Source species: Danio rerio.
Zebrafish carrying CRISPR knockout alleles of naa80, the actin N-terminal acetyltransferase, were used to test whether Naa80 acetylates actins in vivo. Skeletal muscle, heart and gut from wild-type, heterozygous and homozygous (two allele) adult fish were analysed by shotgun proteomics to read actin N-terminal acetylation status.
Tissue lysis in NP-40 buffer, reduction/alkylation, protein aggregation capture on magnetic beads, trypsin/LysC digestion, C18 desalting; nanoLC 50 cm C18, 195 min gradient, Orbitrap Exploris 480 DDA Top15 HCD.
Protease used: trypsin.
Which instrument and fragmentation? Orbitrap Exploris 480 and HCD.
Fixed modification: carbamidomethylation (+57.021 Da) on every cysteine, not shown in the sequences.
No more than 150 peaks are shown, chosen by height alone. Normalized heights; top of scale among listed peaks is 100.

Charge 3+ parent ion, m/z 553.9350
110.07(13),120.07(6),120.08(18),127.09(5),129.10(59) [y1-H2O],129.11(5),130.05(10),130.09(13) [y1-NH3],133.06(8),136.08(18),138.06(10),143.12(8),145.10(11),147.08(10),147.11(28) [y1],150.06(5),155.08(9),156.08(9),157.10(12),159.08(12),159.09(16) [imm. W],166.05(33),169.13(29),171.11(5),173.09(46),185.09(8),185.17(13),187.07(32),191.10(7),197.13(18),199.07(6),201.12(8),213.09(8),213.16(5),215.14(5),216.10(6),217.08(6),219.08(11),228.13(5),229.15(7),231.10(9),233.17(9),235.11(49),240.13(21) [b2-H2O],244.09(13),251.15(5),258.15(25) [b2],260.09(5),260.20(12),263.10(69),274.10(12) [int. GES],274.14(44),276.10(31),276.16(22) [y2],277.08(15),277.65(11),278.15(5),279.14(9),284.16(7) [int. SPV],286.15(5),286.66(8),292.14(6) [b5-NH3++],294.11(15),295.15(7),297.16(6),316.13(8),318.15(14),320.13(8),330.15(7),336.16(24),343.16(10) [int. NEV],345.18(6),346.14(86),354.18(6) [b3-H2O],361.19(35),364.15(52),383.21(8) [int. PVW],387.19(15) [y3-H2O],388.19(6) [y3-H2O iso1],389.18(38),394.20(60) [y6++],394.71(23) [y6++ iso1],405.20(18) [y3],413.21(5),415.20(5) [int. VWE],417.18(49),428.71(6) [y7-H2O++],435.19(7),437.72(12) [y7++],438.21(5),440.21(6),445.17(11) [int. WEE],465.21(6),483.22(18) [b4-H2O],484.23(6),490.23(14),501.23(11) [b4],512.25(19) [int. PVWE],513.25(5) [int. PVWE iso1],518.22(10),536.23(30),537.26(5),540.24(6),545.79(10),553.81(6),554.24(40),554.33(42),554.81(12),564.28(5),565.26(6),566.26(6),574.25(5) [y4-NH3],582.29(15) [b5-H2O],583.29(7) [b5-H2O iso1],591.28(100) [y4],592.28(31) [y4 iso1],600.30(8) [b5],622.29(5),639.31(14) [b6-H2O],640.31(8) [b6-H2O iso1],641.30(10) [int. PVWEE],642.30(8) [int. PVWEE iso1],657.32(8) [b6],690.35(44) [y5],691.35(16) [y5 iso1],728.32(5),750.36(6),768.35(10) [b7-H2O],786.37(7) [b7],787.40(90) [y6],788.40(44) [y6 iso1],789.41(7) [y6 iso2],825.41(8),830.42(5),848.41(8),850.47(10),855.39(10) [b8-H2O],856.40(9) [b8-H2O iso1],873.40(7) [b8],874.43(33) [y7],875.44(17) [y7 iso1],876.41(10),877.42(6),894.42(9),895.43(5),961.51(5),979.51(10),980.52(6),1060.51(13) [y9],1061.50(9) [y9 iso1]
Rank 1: EKNEVGESPVWEEK (prob. 0.99)
Molecular formula: C72H110N18O27 | Mass error: +2.6 ppm | Explained intensity: 41% | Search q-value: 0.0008 | Source protein: Regucalcin (rgn, Q6TLF6) | Stretches of unproven order: E1-K2, N3-E4